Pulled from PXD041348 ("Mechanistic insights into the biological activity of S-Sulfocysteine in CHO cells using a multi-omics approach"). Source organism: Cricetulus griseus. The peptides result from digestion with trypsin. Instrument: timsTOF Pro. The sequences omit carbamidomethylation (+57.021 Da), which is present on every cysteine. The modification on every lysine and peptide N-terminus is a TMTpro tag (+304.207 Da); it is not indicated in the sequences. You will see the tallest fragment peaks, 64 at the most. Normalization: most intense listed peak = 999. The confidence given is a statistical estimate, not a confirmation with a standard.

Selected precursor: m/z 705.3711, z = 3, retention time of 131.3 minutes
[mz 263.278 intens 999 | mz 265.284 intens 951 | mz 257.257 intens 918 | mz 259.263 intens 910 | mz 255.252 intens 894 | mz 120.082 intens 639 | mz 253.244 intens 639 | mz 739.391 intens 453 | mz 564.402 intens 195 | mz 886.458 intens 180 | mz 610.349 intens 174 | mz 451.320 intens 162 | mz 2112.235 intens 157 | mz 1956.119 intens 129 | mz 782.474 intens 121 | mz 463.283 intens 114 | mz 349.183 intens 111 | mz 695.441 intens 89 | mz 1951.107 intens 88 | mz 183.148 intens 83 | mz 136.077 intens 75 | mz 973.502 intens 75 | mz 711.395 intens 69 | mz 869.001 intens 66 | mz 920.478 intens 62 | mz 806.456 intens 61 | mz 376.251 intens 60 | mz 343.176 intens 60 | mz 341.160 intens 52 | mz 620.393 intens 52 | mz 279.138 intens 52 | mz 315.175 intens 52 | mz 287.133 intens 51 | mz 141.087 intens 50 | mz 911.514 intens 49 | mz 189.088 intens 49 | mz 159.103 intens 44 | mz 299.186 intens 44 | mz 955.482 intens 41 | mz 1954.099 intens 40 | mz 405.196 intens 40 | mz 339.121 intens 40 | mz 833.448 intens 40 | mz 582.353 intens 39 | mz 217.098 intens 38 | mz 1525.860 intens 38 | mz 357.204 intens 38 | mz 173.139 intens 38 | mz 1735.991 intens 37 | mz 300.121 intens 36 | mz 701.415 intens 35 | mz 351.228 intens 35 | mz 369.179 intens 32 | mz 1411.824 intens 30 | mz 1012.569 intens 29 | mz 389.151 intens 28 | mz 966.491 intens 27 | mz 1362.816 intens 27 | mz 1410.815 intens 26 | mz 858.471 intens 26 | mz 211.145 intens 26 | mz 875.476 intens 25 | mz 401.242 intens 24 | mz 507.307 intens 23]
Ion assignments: 451.320 [y1 +K]; 564.402 [y2 +L]; 695.441 [y3 +M]; 782.474 [y4 +S]; 911.514 [y5 +E]; 1012.569 [y6 +T]; 463.283 [b2 +SA]; 610.349 [b3 +F]; 739.391 [b4 +E]; 886.458 [b5 +F]; 973.502 [b6 +S]; 955.482 [b6-H2O]; 582.353 [a3]; 711.395 [a4]; 858.471 [a5]; 120.082 [immonium F]
Ranking:
  SAFEFSETESMLK: confident, 98%
PTMs: only the fixed ones
Elemental formula: C82[13C]14H150N16[15N]4O30S
Theoretical neutral mass: 2113.0899 Da
Mass error: +0.8 ppm
Backbone bonds with an ion: 11 of 12
Neutral mass: 2113.091 Da
Order taken from the database: S1-A2